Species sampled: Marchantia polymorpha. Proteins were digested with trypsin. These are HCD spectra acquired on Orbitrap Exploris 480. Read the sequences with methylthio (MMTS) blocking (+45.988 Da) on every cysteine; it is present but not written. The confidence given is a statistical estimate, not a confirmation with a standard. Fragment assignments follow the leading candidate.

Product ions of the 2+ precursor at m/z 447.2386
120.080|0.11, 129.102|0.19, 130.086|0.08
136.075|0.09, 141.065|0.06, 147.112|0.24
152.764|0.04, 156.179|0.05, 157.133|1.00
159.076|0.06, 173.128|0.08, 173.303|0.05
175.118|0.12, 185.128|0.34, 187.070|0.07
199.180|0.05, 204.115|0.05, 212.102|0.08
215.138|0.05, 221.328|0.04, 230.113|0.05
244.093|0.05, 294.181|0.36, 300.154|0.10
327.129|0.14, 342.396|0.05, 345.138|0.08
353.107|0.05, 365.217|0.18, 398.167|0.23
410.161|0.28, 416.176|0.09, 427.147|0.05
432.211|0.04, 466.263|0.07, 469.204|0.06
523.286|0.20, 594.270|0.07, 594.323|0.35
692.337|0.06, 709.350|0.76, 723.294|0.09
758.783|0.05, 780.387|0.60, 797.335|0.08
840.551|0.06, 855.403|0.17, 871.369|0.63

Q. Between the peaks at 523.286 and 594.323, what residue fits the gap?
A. The two peaks differ by 71.037; this matches alanine (A), residue mass 71.037.

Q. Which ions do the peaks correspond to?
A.
mz,ion
157.133,a2
709.350,y7
780.387,y8
294.181,y2
594.323,y6
185.128,b2
147.112,y1
523.286,y5
129.102,y1-18
365.217,y3
120.080,immonium F
300.154,b3
212.102,internal AGT-18
345.138,internal DAGT
130.086,y1-17
466.263,y4
187.070,internal AD
159.076,internal GT
141.065,internal GT-18
244.093,internal DAG
230.113,internal AGT

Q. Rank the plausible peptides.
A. LADAGTAFK, firm, 99%

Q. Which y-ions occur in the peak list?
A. y1, y2, y3, y4, y5, y6, y7 and y8.